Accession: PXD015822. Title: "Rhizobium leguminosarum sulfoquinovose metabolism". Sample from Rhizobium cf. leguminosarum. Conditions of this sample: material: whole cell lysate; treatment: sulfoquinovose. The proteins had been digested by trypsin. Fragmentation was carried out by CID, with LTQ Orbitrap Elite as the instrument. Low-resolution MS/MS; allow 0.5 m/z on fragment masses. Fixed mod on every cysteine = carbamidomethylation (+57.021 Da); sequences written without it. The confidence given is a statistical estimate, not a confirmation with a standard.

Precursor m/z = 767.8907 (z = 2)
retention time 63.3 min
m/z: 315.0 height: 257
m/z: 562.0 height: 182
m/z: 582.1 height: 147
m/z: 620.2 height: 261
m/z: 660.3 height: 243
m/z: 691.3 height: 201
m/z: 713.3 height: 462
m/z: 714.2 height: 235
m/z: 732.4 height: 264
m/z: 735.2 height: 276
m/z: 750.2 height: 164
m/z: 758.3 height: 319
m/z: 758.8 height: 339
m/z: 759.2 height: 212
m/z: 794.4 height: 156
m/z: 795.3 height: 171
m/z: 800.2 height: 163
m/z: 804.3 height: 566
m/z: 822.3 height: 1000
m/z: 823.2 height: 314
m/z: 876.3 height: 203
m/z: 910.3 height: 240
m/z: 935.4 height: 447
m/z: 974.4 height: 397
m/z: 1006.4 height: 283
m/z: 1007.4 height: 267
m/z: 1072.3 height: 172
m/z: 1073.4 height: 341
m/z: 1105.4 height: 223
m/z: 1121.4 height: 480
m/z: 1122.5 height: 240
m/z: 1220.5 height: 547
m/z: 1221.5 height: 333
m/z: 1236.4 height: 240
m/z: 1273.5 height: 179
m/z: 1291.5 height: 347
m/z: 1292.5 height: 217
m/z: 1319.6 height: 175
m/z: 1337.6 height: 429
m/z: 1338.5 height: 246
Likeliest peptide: SQVVDAISN[+0.9840]GFTAPK - 0.98
PTMs: deamidation on N9 | Molecular formula: C67H107N17O24 | Theoretical neutral mass: 1533.7675 Da | Measured neutral mass: 1533.767 Da | Stretches of unproven order: S1-Q2, G10-A13, P14-K15
Annotated peaks:
m/z: 315.0 height: 257 assignment: b3 or y3
m/z: 562.0 height: 182 assignment: ?
m/z: 582.1 height: 147 assignment: b6-H2O
m/z: 620.2 height: 261 assignment: y6
m/z: 660.3 height: 243 assignment: y13(2+)
m/z: 691.3 height: 201 assignment: ?
m/z: 713.3 height: 462 assignment: b7
m/z: 714.2 height: 235 assignment: b7 iso1
m/z: 732.4 height: 264 assignment: ?
m/z: 735.2 height: 276 assignment: y7
m/z: 750.2 height: 164 assignment: ?
m/z: 758.3 height: 319 assignment: ?
m/z: 758.8 height: 339 assignment: parent-H2O(2+)
m/z: 759.2 height: 212 assignment: ?
m/z: 794.4 height: 156 assignment: ?
m/z: 795.3 height: 171 assignment: ?
m/z: 800.2 height: 163 assignment: b8
m/z: 804.3 height: 566 assignment: ?
m/z: 822.3 height: 1000 assignment: y8
m/z: 823.2 height: 314 assignment: y8 iso1
m/z: 876.3 height: 203 assignment: ?
m/z: 910.3 height: 240 assignment: ?
m/z: 935.4 height: 447 assignment: y9
m/z: 974.4 height: 397 assignment: ?
m/z: 1006.4 height: 283 assignment: y10
m/z: 1007.4 height: 267 assignment: ?
m/z: 1072.3 height: 172 assignment: ?
m/z: 1073.4 height: 341 assignment: ?
m/z: 1105.4 height: 223 assignment: ?
m/z: 1121.4 height: 480 assignment: y11
m/z: 1122.5 height: 240 assignment: y11 iso1
m/z: 1220.5 height: 547 assignment: y12
m/z: 1221.5 height: 333 assignment: y12 iso1
m/z: 1236.4 height: 240 assignment: ?
m/z: 1273.5 height: 179 assignment: b13-H2O
m/z: 1291.5 height: 347 assignment: b13
m/z: 1292.5 height: 217 assignment: b13 iso1
m/z: 1319.6 height: 175 assignment: y13
m/z: 1337.6 height: 429 assignment: ?
m/z: 1338.5 height: 246 assignment: ?